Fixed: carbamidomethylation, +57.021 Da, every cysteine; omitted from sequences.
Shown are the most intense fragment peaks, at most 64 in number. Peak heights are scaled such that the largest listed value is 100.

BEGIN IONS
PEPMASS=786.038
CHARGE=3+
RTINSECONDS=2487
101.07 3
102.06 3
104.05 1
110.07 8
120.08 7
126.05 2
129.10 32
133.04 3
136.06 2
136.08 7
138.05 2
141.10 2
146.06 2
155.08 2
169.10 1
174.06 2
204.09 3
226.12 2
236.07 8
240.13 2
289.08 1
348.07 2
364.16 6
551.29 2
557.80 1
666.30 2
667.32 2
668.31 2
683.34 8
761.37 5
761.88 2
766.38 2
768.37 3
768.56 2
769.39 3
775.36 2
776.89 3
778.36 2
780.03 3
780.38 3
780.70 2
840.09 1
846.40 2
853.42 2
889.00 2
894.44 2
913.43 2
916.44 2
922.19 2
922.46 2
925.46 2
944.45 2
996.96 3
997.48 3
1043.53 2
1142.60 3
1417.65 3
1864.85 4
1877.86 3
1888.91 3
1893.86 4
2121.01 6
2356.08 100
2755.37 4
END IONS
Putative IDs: {"[Acetyl]-MDSQGRKVVVCDNGTGFVKCG": 0.90}
PTMs: acetylation on the N-terminus
Chemical formula: C96H158N30O33S3
Calculated mass: 2355.0770 Da
Backbone bonds with an ion: 10 of 20
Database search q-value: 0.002
Protein match: Actin-related protein 2 (ACTR2, P61160)
Protein positions: 1-21
Residues whose order the peaks leave open: S3-V9, C11-D12, N13-G14, G16-F17, C20-G21
Peaks accounted for: 236.07 y2 +CG, 364.16 y3 +K, 667.32 y6 +GFV, 768.37 y7 +T, 174.06 b1 +[Acetyl]-M, 289.08 b2 +D, 1043.53 b9, 1142.60 b10 +V, 1417.65 b12 +CD, 1893.86 b17, 996.96 b18++ +V, 2121.01 b19 +K, 146.06 a1, 780.03 precursor-H2O+++, 2356.08 precursor, 101.07 immonium Q, 104.05 immonium M, 120.08 immonium F, 133.04 immonium C(cam)

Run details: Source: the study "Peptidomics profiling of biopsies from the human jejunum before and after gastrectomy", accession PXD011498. organism=Homo sapiens. The sample: material: jejunum biopsy tissue; extract: peptides, guanidine HCl homogenate, acetonitrile precipitation, HLB solid phase extraction, reduced and alkylated. No protease was used to prepare these peptides. Which instrument? Q Exactive.